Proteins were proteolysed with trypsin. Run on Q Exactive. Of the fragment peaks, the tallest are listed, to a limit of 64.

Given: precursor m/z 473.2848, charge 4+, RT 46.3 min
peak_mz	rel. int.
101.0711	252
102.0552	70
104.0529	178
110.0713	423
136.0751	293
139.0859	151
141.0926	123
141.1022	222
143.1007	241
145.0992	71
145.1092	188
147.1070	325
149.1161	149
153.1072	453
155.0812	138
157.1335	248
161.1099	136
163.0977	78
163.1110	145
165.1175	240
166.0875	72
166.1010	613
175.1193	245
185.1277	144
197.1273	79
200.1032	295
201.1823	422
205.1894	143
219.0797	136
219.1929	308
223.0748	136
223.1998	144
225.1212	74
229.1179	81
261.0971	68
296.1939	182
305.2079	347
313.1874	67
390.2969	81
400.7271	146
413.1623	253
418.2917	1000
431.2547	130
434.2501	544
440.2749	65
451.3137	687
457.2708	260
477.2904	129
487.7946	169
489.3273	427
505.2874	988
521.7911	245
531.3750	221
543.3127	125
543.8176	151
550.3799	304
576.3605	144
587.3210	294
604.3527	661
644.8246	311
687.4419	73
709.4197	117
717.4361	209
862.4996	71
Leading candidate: [iTRAQ8plex]-EAVIAQISSHVK[iTRAQ8plex]
ID confidence: confident
Next best: none in contention
Modified residues: an iTRAQ 8-plex tag on the N-terminus and an iTRAQ 8-plex tag on K12
Formula: C70[13C]14H144N22[15N]2O24
Precursor error: -5.0 ppm
Intensity explained: 35%
Precursor neutral mass: 1889.110 Da
Assignments:
ion	m/z
imm Q	101.0711
imm E	102.0552
imm H	110.0713
whole tag	305.2079
y5^2+	431.2547
b1	434.2501
y1	451.3137
a2	477.2904
y6^2+	487.7946
b2	505.2874
y7-NH3^2+	543.3127
y7-NH3^2+ isotope	543.8176
y2	550.3799
a3	576.3605
b3	604.3527
y3	687.4419
b4	717.4361